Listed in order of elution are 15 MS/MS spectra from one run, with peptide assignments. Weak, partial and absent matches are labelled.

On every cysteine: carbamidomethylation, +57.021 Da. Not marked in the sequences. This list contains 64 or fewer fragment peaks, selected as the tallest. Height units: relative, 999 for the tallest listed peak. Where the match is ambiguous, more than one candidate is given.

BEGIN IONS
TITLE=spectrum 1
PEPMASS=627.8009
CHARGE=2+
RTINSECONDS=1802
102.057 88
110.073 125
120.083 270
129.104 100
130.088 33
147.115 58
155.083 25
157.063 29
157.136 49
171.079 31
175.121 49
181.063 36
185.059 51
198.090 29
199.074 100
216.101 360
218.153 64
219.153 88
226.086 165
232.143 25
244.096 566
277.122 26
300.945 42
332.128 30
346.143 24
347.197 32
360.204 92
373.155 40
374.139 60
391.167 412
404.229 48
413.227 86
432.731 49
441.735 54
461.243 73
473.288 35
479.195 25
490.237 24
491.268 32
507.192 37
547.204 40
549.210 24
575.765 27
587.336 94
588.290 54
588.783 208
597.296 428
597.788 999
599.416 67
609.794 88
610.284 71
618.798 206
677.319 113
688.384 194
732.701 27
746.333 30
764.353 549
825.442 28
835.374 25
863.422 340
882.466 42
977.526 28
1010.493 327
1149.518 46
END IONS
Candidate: NEFVSSENEAK at M+1 [highly likely]
Marked peaks:
mz,ion
102.057,imm(E)
120.083,imm(F)
129.104,y1-18
130.088,y1-17
147.115,y1
216.101,a2
218.153,y2
226.086,b2-18
244.096,b2
277.122,EF internal
347.197,y3
373.155,b3-18
374.139,b3-17
391.167,b3
461.243,y4
490.237,b4
677.319,y6
764.353,y7
863.422,y8
1010.493,y9

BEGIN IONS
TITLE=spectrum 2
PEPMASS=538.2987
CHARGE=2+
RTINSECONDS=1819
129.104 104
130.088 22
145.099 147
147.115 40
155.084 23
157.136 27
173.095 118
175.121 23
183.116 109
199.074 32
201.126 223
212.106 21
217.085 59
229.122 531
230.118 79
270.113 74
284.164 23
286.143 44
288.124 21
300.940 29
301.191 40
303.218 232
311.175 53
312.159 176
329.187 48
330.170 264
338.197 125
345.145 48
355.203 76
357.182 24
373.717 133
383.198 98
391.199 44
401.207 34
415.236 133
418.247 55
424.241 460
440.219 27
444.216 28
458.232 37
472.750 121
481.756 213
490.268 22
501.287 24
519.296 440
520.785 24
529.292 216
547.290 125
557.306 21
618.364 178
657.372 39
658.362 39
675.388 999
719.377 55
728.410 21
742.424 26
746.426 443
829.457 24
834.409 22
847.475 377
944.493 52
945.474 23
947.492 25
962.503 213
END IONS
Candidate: LDTAGVTDRK [almost certain]
Termini: one end was not made by the enzyme
Marked peaks:
mz,ion
129.104,y1-18
130.088,y1-17
145.099,TA-28 internal
147.115,y1
155.084,TA-18 internal
173.095,TA internal
199.074,DT-18 internal
201.126,a2
212.106,TAG-18 internal
217.085,DT internal
229.122,b2
230.118,TAG internal
270.113,DTA-18 internal
288.124,DTA internal
303.218,y2
312.159,b3-18
329.187,TAGV internal
330.170,b3
338.197,y6^2+
345.145,DTAG internal
373.717,y7^2+
383.198,b4-18
401.207,b4
415.236,y8-18^2+
418.247,y3
424.241,y8^2+
440.219,b5-18
458.232,b5
472.750,y9-18^2+
481.756,y9^2+
501.287,y4-18
519.296,y4
529.292,parent-18^2+
557.306,b6
618.364,y5
657.372,y6-18
658.362,y6-17
675.388,y6
728.410,y7-18
746.426,y7
829.457,y8-18
847.475,y8
944.493,y9-18
945.474,y9-17
962.503,y9

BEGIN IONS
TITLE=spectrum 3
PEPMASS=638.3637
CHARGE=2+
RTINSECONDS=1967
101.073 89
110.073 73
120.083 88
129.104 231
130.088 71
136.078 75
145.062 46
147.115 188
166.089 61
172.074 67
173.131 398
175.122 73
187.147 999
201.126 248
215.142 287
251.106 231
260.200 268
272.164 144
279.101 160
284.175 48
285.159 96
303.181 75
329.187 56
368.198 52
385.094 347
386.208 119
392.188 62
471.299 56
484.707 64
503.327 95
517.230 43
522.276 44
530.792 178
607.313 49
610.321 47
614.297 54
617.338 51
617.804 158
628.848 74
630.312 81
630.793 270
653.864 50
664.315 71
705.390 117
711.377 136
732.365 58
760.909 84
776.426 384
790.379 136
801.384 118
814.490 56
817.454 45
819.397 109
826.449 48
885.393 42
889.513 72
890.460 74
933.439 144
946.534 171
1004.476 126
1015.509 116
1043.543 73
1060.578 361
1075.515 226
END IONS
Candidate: TINGIASDKDLK at M+1 [almost certain]
Marked peaks:
mz,ion
129.104,y1-18
130.088,y1-17
147.115,y1
172.074,NG internal
187.147,a2
215.142,b2
260.200,y2
272.164,IAS internal
285.159,ING internal
329.187,b3
368.198,b4-18
386.208,b4
503.327,y4
522.276,y10-17^2+
530.792,y10^2+
705.390,y6
776.426,y7
889.513,y8
946.534,y9
1043.543,y10-17
1060.578,y10

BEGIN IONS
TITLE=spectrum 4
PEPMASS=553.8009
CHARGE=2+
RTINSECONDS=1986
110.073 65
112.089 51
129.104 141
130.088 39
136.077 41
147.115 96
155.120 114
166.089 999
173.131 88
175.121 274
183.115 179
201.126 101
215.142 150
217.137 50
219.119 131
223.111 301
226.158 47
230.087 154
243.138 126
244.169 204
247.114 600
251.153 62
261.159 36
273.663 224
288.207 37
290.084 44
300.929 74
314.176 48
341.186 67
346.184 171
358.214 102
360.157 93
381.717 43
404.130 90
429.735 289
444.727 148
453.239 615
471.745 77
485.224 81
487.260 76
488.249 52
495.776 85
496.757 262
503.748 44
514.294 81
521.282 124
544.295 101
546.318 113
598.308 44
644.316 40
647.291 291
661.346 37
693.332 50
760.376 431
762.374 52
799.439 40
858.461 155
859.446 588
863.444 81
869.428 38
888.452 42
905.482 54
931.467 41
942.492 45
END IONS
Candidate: ISPFDSAGRR at M+1 [almost certain]
Marked peaks:
mz,ion
112.089,imm(R-17)
173.131,a2
175.121,y1
183.115,b2-18
201.126,b2
273.663,y5^2+
360.157,PFD internal
444.727,y8-17^2+
453.239,y8^2+
496.757,y9^2+
544.295,parent-18^2+
546.318,y5
644.316,y6-17
661.346,y6
888.452,y8-17
931.467,b9

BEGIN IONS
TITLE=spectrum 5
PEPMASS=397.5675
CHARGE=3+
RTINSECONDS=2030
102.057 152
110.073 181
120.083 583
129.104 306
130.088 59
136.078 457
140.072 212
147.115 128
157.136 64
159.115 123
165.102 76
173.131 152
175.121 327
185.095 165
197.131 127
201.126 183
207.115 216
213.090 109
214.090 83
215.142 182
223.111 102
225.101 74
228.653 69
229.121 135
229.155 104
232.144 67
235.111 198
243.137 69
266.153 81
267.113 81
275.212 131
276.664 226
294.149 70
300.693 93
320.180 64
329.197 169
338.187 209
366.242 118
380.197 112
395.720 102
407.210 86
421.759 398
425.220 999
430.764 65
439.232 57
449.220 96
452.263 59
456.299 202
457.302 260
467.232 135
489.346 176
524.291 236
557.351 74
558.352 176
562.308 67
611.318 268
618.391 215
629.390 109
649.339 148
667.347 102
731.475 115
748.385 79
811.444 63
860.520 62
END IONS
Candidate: ETVEIETIKK at M+1 [almost certain]
Marked peaks:
mz,ion
102.057,a1
129.104,y1-18
130.088,y1-17
147.115,y1
213.090,b2-18
275.212,y2
300.693,y5-18^2+
366.242,y6^2+
421.759,y7-18^2+
430.764,y7^2+
489.346,y4
618.391,y5
731.475,y6
860.520,y7

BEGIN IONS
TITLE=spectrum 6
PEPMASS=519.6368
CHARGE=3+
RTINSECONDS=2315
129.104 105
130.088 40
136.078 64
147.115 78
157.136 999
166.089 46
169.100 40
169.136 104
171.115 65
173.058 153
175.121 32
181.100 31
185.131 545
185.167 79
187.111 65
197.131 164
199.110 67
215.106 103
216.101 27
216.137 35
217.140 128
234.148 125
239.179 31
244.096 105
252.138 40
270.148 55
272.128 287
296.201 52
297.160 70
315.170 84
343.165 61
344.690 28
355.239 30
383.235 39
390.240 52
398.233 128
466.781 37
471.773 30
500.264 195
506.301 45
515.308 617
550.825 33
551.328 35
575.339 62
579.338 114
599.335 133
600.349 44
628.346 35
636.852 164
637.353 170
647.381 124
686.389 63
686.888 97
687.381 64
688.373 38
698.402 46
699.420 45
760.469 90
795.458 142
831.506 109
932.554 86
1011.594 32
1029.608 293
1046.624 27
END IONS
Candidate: ALVDGAPTAIKEGVSK at M+1 [about even]; alternatively ALVDGAPTALKEGVSK at M+1 [about even]
Marked peaks (best match):
mz,ion
129.104,y1-18
130.088,y1-17
147.115,y1
157.136,a2
169.100,AP internal
171.115,PT-28 internal
173.058,DG internal
181.100,PT-18 internal
185.131,b2
187.111,y4-17^2+
199.110,PT internal
215.106,VD internal
216.137,y2-18
234.148,y2
244.096,DGA internal
252.138,APT-18 internal
270.148,APT internal
272.128,VDG internal
297.160,KEG-18 internal
315.170,KEG internal
343.165,VDGA internal
383.235,PTAI internal
390.240,y4
466.781,y9^2+
506.301,y10-18^2+
515.308,y10^2+
550.825,y11^2+
551.328,y11^2+ iso1
579.338,y12^2+
636.852,y13^2+
637.353,y13^2+ iso1
647.381,y6
686.389,y14^2+
686.888,y14^2+ iso1
760.469,y7
831.506,y8
932.554,y9
1011.594,y10-18
1029.608,y10

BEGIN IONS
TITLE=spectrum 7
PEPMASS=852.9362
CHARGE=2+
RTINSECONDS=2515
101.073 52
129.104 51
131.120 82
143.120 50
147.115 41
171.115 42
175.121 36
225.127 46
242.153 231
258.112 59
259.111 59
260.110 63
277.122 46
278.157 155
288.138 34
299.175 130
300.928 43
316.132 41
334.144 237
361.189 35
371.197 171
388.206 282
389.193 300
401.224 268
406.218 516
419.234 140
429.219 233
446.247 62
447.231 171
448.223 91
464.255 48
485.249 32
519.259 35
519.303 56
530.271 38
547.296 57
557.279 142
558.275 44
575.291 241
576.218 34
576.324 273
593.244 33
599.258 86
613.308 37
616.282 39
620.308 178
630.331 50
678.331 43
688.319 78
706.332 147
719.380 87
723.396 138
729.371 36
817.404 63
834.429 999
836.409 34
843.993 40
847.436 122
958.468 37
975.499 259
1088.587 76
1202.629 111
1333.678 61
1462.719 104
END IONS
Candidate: IQEMNIQQVTASGER at M+1 [almost certain]
Marked peaks:
mz,ion
101.073,imm(Q)
175.121,y1
225.127,b2-17
242.153,b2
361.189,y3
371.197,b3
448.223,y4
519.259,y5
599.258,b5-17
616.282,b5
620.308,y6
719.380,y7
729.371,b6
847.436,y8
958.468,y9-17
975.499,y9
1088.587,y10
1202.629,y11
1333.678,y12
1462.719,y13

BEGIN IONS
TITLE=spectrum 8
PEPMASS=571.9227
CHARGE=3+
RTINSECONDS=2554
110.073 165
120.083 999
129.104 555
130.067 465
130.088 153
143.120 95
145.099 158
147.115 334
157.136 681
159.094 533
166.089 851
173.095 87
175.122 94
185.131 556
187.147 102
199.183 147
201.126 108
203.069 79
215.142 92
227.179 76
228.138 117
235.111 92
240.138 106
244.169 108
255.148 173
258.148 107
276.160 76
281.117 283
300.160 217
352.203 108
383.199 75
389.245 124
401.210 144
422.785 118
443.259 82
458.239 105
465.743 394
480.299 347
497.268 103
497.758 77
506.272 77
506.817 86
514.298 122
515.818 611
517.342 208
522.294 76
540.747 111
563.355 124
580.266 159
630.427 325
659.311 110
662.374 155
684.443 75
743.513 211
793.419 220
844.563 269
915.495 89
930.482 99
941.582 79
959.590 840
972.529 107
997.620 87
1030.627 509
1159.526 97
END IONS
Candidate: KEAEKVEDDDWSDF at M+1 [more likely than not]
Marked peaks:
mz,ion
120.083,imm(F)
159.094,imm(W)
166.089,y1
240.138,b2-18
258.148,b2
281.117,y2
580.266,b10^2+
1159.526,b10

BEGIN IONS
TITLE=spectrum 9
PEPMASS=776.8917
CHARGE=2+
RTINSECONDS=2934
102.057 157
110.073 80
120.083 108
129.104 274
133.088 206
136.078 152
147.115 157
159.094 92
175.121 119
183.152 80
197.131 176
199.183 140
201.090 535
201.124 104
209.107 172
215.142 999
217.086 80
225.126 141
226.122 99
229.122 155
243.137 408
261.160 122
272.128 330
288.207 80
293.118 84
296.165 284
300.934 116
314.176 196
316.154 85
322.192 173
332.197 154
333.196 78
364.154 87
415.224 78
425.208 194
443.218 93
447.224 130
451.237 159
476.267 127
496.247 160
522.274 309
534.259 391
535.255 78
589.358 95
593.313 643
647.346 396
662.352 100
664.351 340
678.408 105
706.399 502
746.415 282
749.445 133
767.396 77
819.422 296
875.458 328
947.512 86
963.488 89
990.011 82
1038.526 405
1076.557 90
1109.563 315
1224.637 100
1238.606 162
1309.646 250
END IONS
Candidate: EIAEAYEVLSDANK at M+1 [almost certain]
Marked peaks:
mz,ion
102.057,a1
129.104,y1-18
136.078,imm(Y)
147.115,y1
201.090,AE internal
201.124,LS internal
215.142,a2
225.126,b2-18
229.122,EV internal
243.137,b2
261.160,y2
272.128,AEA internal
293.118,YE internal
296.165,b3-18
314.176,b3
316.154,LSD internal
332.197,y3
364.154,EAY internal
415.224,a4
425.208,b4-18
443.218,b4
447.224,y4
496.247,b5-18
534.259,y5
647.346,y6
746.415,y7
875.458,y8
1038.526,y9
1109.563,y10
1238.606,y11
1309.646,y12

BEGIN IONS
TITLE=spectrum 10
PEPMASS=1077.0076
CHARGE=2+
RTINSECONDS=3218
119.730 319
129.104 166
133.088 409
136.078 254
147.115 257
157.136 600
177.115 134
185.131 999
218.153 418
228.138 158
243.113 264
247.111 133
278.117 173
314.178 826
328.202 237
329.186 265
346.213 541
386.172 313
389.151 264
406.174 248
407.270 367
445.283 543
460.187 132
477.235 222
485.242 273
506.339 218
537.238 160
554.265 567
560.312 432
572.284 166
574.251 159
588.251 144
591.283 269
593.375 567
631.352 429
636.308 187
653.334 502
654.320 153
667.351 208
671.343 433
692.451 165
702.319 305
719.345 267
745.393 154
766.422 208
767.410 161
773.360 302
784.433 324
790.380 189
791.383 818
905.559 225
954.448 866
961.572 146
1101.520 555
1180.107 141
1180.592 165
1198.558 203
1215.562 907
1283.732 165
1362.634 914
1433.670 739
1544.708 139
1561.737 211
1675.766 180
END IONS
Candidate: ALEYNQAFNFYCADVQAK at M+1 [almost certain]
Marked peaks:
mz,ion
129.104,y1-18
136.078,imm(Y)
147.115,y1
157.136,a2
185.131,b2
218.153,y2
228.138,VQ internal
243.113,NQ internal
278.117,YN internal
314.178,b3
328.202,y3-18
329.186,y3-17
346.213,y3
406.174,YNQ internal
445.283,y4
560.312,y5
591.283,b5
631.352,y6
702.319,b6-17
719.345,b6
773.360,b7-17
790.380,b7
791.383,y7
954.448,y8
1101.520,y9
1215.562,y10
1362.634,y11
1433.670,y12
1544.708,y13-17
1561.737,y13
1675.766,y14

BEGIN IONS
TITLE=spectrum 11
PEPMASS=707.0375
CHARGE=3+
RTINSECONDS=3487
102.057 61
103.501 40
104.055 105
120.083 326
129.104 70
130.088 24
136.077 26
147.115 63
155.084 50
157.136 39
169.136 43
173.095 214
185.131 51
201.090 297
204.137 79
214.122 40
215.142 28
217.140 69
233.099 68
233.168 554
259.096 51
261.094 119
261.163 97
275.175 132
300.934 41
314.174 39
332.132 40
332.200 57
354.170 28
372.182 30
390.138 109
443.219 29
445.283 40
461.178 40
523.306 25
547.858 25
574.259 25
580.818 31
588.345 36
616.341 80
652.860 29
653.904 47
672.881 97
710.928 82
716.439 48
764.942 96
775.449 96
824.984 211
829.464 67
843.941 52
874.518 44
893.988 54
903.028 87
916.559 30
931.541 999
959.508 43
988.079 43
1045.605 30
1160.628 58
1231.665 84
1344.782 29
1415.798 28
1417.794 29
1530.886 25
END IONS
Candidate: AEMEEIALADETVKEAIAGK at M+1 [almost certain]
Marked peaks:
mz,ion
102.057,imm(E)
104.055,imm(M)
129.104,y1-18
130.088,y1-17
147.115,y1
173.095,a2
201.090,b2
204.137,y2
275.175,y3
314.174,EIA internal
332.132,b3
354.170,EEI-18 internal
372.182,EEI internal
390.138,EME internal
443.219,EEIA internal
461.178,b4
523.306,y10^2+
580.818,y11^2+
588.345,y6
616.341,y12^2+
672.881,y13^2+
716.439,y7
764.942,y15^2+
829.464,y16^2+
893.988,y17^2+
916.559,y9
959.508,y18^2+
1045.605,y10
1160.628,y11
1231.665,y12
1415.798,y14

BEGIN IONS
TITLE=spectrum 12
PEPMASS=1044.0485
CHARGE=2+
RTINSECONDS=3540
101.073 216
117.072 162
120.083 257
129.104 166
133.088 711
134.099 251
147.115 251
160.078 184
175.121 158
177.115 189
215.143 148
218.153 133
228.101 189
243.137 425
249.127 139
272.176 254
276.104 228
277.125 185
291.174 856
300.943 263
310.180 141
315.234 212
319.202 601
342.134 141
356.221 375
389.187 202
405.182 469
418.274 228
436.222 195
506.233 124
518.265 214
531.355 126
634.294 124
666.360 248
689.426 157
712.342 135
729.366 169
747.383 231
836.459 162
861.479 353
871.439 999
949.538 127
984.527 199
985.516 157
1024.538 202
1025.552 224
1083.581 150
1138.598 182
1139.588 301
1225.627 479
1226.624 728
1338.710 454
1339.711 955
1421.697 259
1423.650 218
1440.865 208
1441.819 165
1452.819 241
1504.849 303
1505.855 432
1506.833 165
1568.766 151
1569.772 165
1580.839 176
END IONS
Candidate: GSTLM[Oxidation]QILSNYGDASLVTAK at M+2 [almost certain]
Marked peaks:
mz,ion
101.073,imm(Q)
129.104,y1-18
147.115,y1
218.153,y2
228.101,b3-18
319.202,y3
389.187,LM[Oxidation]Q internal
418.274,y4
506.233,b5
531.355,y5
634.294,b6
689.426,y7
729.366,b7-18
747.383,b7
861.479,y9
1024.538,y10
1138.598,y11
1225.627,y12
1226.624,y12 iso1
1338.710,y13
1339.711,y13 iso1

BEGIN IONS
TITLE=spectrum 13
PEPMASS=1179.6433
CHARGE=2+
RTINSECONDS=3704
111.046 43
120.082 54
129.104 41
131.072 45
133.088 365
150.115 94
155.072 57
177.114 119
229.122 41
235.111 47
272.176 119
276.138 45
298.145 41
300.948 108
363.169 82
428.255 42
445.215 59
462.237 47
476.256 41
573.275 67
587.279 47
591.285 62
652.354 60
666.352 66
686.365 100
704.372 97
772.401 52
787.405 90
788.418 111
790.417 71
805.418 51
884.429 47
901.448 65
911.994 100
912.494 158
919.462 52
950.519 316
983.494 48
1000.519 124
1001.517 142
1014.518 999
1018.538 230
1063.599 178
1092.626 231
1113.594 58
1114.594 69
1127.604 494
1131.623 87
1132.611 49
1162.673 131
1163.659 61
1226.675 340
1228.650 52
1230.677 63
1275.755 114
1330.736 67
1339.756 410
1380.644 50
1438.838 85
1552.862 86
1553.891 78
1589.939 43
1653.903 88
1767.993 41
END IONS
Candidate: EVSFQLTNVIVLPEGQAM[Oxidation]LPR at M+1 [almost certain]
Marked peaks:
mz,ion
120.082,imm(F)
229.122,b2
235.111,SF internal
272.176,y2
276.138,FQ internal
298.145,b3-18
363.169,SFQ internal
428.255,LTNV internal
445.215,b4-18
476.256,SFQL internal
573.275,b5-18
591.285,b5
686.365,b6-18
704.372,b6
787.405,b7-18
788.418,y7
805.418,b7
901.448,b8-18
919.462,b8
950.519,y9-64
1000.519,b9-18
1001.517,b9-17
1014.518,y9
1018.538,b9
1063.599,y10-64
1113.594,b10-18
1114.594,b10-17
1127.604,y10
1131.623,b10
1162.673,y11-64
1226.675,y11
1230.677,b11
1275.755,y12-64
1339.756,y12
1438.838,y13
1552.862,y14
1653.903,y15

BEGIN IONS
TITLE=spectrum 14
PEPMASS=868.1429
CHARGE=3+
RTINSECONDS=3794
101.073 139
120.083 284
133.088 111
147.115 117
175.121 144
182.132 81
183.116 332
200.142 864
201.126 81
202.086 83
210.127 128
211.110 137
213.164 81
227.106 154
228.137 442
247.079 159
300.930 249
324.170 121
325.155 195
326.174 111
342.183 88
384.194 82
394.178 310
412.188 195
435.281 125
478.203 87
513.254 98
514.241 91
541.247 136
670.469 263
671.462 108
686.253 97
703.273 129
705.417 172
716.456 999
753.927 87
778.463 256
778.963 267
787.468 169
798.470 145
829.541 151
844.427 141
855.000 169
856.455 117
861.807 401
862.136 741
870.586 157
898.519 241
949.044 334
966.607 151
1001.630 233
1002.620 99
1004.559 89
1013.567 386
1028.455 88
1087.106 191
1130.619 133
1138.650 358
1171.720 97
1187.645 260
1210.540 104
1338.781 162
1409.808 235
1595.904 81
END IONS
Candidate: QVNSFETSLSVASIGDHIPAIFIR at M+1 [almost certain]
Marked peaks:
mz,ion
101.073,a1
120.083,imm(F)
175.121,y1
183.116,SL-18 internal
200.142,a2
201.126,SL internal
202.086,NS internal
210.127,b2-18
211.110,b2-17
228.137,b2
324.170,b3-18
325.155,b3-17
342.183,b3
412.188,b4-17
435.281,y3
478.203,NSFE internal
716.456,y6
829.541,y7
855.000,y16^2+
861.807,parent-18^3+
862.136,parent-17^3+
898.519,y17^2+
949.044,y18^2+
966.607,y8
1004.559,y19-18^2+
1013.567,y19^2+
1087.106,y20^2+
1130.619,y21^2+
1138.650,y10
1187.645,y22^2+
1338.781,y12
1409.808,y13
1595.904,y15

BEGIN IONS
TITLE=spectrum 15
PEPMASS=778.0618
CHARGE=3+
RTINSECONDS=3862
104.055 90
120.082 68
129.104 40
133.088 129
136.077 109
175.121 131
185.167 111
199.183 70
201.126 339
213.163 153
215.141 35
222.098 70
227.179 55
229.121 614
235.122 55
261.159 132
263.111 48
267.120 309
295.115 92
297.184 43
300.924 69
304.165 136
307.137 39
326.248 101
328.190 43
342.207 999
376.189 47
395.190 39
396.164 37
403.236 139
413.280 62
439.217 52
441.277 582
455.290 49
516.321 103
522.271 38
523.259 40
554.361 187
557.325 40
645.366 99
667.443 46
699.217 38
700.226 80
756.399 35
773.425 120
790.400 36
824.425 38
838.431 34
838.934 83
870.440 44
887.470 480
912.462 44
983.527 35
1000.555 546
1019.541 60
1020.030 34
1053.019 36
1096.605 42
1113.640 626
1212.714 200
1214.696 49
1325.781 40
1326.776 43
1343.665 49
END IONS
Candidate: MYTLFPHVGDYLASTLFN[Deamidated]NK [more likely than not]
Marked peaks:
mz,ion
104.055,imm(M)
120.082,imm(F)
129.104,y1-18
136.077,imm(Y)
261.159,y2
267.120,a2
295.115,b2
376.189,y3
396.164,b3
523.259,y4
790.400,y14^2+
824.425,y7
838.934,y15^2+
912.462,y16^2+
1343.665,y12

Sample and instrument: Experimental condition: material: bacterial cells; medium: meat simulation medium; time: exponential growth phase. Enzymatic digestion was performed using trypsin. Instrument: Q Exactive HF-X; fragmentation: HCD.